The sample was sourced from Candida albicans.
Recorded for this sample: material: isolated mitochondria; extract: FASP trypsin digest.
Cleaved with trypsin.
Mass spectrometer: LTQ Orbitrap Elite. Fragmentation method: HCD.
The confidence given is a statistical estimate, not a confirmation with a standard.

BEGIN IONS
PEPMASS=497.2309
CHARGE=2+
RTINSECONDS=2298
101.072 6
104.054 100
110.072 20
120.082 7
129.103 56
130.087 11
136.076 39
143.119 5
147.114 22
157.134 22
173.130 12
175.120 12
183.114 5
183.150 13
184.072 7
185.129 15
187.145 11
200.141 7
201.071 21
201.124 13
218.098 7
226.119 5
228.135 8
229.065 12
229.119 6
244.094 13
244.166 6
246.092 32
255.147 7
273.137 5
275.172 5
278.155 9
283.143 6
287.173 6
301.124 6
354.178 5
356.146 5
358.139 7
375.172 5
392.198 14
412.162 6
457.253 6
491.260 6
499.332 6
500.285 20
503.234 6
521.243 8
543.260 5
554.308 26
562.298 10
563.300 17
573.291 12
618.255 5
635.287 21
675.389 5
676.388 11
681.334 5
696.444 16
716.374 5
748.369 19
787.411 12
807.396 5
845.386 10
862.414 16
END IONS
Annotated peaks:
147.114  y1
278.155  y2
392.198  y3
521.243  y4
635.287  y5
748.369  y6
862.414  y7
246.092  b2
129.103  y1-H2O
130.087  y1-NH3
375.172  y3-NH3
503.234  y4-H2O
618.255  y5-NH3
845.386  y7-NH3
229.065  b2-NH3
218.098  a2
358.139  internal NEN
104.054  immonium M
Hits:
- MNLNENMK, 99%
PTMs: none
Theoretical neutral mass: 992.4419 Da
Precursor mass error: +5.3 ppm
Explained intensity: 43%
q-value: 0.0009
Protein match: Sterol 24-C-methyltransferase (ERG6, O74198)
Residues: 118-125
Protein's organism: Candida albicans